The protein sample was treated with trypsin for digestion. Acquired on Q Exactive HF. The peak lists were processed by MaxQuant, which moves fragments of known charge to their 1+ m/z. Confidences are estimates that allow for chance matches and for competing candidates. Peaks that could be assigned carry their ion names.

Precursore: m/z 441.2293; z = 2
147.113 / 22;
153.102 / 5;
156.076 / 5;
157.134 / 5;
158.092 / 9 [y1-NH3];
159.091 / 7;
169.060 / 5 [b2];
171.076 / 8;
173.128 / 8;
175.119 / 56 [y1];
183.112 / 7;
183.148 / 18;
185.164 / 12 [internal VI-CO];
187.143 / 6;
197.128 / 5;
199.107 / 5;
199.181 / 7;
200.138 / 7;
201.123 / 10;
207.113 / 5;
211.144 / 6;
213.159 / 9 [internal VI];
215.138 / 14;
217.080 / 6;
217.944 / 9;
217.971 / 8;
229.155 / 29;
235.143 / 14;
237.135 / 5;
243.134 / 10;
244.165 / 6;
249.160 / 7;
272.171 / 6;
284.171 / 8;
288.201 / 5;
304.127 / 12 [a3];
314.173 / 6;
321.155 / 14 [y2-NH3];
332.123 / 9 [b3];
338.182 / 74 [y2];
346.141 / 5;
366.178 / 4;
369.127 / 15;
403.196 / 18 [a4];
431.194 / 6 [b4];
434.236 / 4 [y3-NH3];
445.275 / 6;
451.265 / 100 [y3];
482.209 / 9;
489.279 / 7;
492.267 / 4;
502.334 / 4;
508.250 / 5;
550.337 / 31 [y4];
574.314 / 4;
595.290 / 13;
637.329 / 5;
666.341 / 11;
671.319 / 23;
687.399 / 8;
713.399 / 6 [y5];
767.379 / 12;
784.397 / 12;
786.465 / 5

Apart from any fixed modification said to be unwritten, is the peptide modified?
Yes, list cyclisation to pyroglutamate on the N-terminus.

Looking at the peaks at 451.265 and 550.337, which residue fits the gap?
For a gap of 99.072, the match is valine (V), with residue mass 99.068.

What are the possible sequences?
- (pyro)-QGYVIYR - confident

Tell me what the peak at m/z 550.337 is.
The signal at m/z 550.337 corresponds to y4, namely the last 4 residues (VIYR), charge 1+.

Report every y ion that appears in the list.
y1, y2, y3, y4 and y5.

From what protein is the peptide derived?
Large ribosomal subunit protein eL15 (RPL15, P61313), residues 57 to 63.

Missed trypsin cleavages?
Count: 0.